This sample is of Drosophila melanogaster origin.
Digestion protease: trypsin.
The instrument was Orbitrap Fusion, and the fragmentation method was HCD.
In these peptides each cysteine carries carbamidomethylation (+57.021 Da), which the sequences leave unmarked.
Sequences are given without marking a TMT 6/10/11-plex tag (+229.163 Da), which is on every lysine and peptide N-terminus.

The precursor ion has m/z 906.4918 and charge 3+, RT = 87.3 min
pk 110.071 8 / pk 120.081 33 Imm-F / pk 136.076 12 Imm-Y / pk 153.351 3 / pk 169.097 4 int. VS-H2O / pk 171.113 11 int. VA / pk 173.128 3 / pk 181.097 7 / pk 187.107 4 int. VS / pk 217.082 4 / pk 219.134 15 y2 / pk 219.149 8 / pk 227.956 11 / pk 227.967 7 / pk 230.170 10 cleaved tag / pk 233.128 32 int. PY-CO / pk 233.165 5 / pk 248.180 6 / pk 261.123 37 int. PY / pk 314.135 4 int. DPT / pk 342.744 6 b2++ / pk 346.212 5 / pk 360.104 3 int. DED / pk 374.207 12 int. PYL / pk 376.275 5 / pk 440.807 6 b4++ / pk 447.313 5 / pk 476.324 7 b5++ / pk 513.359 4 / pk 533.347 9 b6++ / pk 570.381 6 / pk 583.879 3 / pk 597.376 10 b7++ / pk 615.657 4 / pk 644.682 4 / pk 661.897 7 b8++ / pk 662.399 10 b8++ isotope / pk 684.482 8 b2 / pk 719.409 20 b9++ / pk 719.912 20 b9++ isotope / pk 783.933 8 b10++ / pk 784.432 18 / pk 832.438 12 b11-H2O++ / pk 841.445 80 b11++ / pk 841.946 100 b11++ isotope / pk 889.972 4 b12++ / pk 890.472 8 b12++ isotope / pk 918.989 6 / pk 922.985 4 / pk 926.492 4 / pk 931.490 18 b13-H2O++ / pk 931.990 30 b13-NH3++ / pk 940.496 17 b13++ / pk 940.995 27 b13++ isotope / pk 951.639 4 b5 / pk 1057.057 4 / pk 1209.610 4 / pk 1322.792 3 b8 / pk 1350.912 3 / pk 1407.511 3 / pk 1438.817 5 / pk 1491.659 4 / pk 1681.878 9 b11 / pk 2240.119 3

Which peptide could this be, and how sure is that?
{"PKPVANQEDEDPTPYLFVSL": "good"}

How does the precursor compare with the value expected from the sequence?
The computed m/z is 906.4861; the error is therefore +6.3 ppm.

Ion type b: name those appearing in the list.
b2, b4, b5, b6, b7, b8, b9, b10, b11, b12 and b13.

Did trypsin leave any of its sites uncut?
None.